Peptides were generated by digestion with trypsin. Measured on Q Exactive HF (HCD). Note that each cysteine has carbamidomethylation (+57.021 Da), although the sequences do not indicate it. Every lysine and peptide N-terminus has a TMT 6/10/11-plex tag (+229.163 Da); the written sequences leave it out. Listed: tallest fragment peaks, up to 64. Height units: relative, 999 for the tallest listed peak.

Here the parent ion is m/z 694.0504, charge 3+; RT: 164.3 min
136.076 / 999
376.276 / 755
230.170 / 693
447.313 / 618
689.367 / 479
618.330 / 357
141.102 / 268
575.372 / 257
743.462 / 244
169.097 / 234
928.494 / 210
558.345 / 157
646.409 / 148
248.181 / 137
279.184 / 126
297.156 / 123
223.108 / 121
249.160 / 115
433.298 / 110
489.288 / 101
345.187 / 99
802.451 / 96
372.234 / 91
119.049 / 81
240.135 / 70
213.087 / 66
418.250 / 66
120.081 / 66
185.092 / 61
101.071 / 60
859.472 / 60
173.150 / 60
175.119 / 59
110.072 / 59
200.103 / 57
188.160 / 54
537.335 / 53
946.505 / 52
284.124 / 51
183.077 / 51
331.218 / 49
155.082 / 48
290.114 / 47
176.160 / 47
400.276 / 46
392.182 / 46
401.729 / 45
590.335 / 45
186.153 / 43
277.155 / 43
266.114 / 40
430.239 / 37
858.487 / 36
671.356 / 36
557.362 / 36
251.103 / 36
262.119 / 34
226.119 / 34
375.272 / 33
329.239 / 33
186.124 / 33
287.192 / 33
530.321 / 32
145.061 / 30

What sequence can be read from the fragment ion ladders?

Given a precursor m/z of 694.0504 and a charge of 3+, the neutral mass equals 2079.129 Da.

We read the y series from the C-terminus, starting from water plus a proton (19.018):
y1 376.276: +357.258 = K(+229.16)
y2 447.313: +71.037 = A
y3 575.372: +128.059 = Q
y4 646.409: +71.037 = A
y5 743.462: +97.053 = P
y6 858.487: +115.025 = D
End of the y ladder to MH+: 1221.65 = a gap, not read here

b ladder from the N-terminus, baseline proton = 1.007:
b1 331.218: +330.211 = T with the terminal +229.16
b2 418.250: +87.032 = S
b3 489.288: +71.038 = A
b4 618.330: +129.042 = E
b5 689.367: +71.037 = A
b6 802.451: +113.084 = L/I
b7 859.472: +57.021 = G
b8 946.505: +87.033 = S

b 946.505 plus y 858.487 differs from the neutral mass plus two protons by 276.15 = a gap (could be L/I + Y, in either order)

That gives TSAEALGS[gap 276.15]DPAQAK; these steps do not settle the rest. Read L as L or I.

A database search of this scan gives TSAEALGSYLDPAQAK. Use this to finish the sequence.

276.15: YL, 276.147 by calculation
The whole peptide comes to 2079.125 Da, against 2079.129 measured.

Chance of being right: 0.99
Assigned peaks: 101.07 [imm(Q)], 136.08 [imm(Y)], 141.10 [int(PA-CO)], 145.06 [int(GS)], 169.10 [int(PA)], 185.09 [int(DP-CO)], 200.10 [int(AQ)], 213.09 [int(DP)], 223.11 [int(SY-CO)], 230.17 [intact tag], 249.16 [int(YL-CO)], 251.10 [int(SY)], 277.16 [int(YL)], 284.12 [int(DPA)], 297.16 [int(PAQ)], 331.22 [b1], 372.23 [y5(2+)], 376.28 [y1], 392.18 [int(YLD)], 418.25 [b2], 447.31 [y2], 489.29 [b3], 557.36 [y3-H2O], 558.35 [y3-NH3], 575.37 [y3], 590.34 [a4], 618.33 [b4], 646.41 [y4], 671.36 [b5-H2O], 689.37 [b5], 743.46 [y5], 802.45 [b6], 858.49 [y6], 859.47 [b7], 928.49 [b8-H2O], 946.51 [b8]